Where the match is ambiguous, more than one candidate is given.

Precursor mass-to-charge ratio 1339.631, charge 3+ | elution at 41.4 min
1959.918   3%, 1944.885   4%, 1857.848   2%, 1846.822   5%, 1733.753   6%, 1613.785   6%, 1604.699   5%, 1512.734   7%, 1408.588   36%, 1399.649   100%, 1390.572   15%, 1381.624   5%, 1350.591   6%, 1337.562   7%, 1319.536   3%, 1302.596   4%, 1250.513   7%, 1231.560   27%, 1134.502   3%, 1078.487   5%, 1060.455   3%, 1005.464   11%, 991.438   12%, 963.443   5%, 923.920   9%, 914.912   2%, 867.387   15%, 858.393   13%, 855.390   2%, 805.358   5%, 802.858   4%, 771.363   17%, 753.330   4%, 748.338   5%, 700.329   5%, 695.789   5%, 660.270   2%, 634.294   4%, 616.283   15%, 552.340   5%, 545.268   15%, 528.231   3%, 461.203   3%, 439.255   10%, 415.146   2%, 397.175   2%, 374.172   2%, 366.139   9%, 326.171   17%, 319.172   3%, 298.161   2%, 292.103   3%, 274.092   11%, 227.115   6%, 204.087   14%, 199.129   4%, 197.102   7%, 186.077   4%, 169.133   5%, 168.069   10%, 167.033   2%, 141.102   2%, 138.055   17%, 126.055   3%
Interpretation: [Delta:H(2)C(2)]-LHDNQNGWSGDSAPVELILSDETLPAPEFSPEPESGR [55%]
Observed mass: 4015.871 Da
Matched peaks: 319.172 = y3+ | 545.268 = y5+ | 771.363 = y7+ | 858.393 = y8+ | 1005.464 = y9+ | 1134.502 = y10+ | 1231.560 = y11+ | 616.283 = y11++ | 1302.596 = y12+ | 1399.649 = y13+ | 700.329 = y13++ | 1512.734 = y14+ | 1613.785 = y15+ | 1857.848 = y17+ | 1944.885 = y18+ | 634.294 = b5+ | 748.338 = b6+ | 805.358 = b7+ | 991.438 = b8+ | 1250.513 = b11+ | 1337.562 = b12+ | 1408.588 = b13+ | 753.330 = b14++ | 1604.699 = b15+ | 802.858 = b15++ | 1733.753 = b16+ | 867.387 = b16++ | 1846.822 = b17+ | 923.920 = b17++ | 1959.918 = b18+ | 1060.455 = b9-H2O+ | 1319.536 = b12-H2O+ | 660.270 = b12-H2O++ | 1390.572 = b13-H2O+ | 695.789 = b13-H2O++ | 914.912 = b17-H2O++ | 963.443 = a8+ | 326.171 = int. PVE | 374.172 = int. PEF | 439.255 = int. PVEL | 461.203 = int. PEFS | 552.340 = int. PVELI

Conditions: Sample organism: Homo sapiens. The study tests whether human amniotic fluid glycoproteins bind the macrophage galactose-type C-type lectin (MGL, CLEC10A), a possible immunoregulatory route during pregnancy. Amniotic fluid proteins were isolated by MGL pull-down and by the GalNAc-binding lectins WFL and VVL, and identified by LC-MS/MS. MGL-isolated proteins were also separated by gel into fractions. Digested with trypsin. MS used: Orbitrap Exploris 480.